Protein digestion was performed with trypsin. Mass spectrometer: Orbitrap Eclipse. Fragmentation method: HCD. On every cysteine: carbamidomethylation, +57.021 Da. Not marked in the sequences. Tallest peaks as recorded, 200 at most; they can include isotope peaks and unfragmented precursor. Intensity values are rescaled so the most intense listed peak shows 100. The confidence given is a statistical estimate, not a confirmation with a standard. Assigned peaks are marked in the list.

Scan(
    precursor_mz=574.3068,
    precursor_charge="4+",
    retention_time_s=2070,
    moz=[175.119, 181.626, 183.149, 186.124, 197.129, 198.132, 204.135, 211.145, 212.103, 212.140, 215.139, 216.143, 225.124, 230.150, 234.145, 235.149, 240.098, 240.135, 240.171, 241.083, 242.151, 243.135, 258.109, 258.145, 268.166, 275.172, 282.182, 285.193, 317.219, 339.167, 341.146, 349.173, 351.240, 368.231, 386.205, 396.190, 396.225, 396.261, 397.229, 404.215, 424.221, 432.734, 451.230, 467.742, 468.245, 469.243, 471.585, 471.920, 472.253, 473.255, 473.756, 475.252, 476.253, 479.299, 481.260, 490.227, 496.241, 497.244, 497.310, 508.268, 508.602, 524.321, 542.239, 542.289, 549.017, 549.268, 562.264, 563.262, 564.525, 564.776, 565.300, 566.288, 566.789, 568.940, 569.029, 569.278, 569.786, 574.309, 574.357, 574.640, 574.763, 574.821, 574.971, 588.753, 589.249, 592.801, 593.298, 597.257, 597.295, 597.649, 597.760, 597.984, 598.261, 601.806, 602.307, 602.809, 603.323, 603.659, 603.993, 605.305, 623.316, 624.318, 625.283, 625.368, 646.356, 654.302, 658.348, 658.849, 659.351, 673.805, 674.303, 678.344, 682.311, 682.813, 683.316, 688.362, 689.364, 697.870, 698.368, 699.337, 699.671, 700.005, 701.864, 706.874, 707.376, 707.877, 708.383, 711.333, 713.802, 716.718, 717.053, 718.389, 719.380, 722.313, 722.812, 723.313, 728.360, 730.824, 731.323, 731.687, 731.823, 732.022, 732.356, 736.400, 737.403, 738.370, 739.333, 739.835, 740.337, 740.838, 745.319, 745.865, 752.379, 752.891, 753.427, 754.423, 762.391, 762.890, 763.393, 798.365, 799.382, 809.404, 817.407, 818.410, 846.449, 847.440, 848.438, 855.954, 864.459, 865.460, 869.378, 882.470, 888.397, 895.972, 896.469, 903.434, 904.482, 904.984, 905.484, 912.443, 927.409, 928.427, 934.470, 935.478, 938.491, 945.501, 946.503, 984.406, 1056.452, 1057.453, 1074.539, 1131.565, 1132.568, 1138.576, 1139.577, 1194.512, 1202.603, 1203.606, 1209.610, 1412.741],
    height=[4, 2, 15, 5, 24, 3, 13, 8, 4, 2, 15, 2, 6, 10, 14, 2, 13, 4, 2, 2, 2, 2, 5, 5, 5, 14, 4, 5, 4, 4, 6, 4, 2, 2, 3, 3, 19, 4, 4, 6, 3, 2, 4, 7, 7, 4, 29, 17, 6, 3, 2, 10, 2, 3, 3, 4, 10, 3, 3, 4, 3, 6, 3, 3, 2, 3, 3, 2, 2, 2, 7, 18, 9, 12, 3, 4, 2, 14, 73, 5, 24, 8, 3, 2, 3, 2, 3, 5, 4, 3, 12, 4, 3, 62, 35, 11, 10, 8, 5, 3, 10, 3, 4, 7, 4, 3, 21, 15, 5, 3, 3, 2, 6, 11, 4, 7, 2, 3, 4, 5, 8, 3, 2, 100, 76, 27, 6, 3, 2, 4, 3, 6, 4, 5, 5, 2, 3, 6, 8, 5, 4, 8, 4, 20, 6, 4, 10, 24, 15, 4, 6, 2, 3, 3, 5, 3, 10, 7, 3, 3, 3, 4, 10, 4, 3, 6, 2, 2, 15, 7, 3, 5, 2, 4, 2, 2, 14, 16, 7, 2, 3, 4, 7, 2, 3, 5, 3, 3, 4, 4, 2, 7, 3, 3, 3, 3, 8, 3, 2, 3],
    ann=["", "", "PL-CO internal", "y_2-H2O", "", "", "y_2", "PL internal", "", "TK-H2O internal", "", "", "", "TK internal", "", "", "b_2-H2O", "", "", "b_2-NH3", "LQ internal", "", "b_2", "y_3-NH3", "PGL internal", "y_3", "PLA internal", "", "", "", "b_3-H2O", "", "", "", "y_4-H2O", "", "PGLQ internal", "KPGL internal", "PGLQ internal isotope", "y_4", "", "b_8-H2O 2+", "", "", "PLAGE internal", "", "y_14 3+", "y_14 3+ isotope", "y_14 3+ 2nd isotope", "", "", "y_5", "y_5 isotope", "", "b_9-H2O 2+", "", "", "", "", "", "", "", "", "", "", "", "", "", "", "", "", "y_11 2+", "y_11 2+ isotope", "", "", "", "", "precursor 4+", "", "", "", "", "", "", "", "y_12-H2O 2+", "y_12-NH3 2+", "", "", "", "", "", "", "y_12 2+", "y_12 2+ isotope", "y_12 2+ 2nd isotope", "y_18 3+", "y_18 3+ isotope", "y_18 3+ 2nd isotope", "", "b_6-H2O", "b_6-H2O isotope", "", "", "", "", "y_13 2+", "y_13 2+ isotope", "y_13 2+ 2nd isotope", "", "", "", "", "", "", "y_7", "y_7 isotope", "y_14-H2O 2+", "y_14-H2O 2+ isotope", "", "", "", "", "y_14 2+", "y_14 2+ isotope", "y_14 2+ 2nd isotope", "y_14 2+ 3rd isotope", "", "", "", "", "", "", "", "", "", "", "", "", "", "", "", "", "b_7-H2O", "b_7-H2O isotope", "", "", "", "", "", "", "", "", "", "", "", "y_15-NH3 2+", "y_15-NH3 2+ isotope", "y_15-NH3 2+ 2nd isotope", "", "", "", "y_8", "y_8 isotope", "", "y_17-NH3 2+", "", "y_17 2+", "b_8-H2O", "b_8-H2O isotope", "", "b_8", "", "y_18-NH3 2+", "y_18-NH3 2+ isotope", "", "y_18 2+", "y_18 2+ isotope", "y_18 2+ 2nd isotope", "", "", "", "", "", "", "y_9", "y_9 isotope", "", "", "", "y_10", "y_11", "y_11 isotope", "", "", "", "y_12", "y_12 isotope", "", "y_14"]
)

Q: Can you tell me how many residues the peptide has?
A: A total of 22 residues.

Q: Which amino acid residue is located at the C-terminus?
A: Lysine (K).

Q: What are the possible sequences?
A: EQTKPGLQPLAGEKENVAEAGK [near certain]

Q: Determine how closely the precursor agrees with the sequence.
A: We calculate m/z 574.3051, so the error is +2.9 ppm.

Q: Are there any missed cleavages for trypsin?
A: 1, on the C-terminal side of K14.

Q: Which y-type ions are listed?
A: y2, y3, y4, y5, y7, y8, y9, y10, y11, y12, y13, y14, y17 and y18.

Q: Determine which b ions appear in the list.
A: b2 and b8.